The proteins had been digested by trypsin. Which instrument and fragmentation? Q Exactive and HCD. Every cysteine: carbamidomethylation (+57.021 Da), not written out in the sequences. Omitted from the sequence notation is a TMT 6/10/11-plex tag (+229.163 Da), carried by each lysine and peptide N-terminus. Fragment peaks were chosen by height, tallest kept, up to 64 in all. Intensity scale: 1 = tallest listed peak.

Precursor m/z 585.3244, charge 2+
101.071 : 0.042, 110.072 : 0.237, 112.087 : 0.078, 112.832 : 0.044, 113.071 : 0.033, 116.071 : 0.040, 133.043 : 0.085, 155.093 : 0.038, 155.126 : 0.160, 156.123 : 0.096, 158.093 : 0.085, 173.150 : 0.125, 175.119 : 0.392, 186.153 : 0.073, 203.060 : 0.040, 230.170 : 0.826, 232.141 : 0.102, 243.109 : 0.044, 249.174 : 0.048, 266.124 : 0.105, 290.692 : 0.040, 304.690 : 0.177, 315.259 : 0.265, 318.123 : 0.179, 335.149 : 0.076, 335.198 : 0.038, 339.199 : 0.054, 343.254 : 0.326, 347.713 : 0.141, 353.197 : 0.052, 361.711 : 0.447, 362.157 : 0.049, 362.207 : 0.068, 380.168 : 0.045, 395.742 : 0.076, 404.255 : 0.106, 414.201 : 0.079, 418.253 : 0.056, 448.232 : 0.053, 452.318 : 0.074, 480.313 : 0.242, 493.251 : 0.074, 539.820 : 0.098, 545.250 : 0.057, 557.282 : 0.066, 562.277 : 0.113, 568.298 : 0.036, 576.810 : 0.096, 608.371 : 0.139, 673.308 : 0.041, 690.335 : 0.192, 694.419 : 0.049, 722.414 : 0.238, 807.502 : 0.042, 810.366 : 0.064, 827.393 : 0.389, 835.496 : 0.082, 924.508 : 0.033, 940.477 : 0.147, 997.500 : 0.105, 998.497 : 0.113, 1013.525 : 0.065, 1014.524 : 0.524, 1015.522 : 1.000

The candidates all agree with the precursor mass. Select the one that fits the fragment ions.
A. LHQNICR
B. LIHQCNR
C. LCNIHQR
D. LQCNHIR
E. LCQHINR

Answer A: LHQNICR.

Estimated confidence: 99%
Ion assignments:
101.071: imm. Q
110.072: imm. H
112.087: imm. R-NH3
133.043: imm. C(cam)
158.093: y1-NH3
175.119: y1
230.170: tag ion
243.109: QN internal
266.124: HQ internal
315.259: a1
318.123: y2-NH3
335.149: y2
343.254: b1
353.197: b4-NH3++
361.711: b4++
380.168: HQN internal
414.201: y6++
418.253: b5++
448.232: y3
452.318: a2
480.313: b2
493.251: HQNI internal
545.250: y4-NH3
562.277: y4
576.810: p-NH3++
608.371: b3
673.308: y5-NH3
690.335: y5
694.419: a4
722.414: b4
807.502: a5
810.366: y6-NH3
827.393: y6
835.496: b5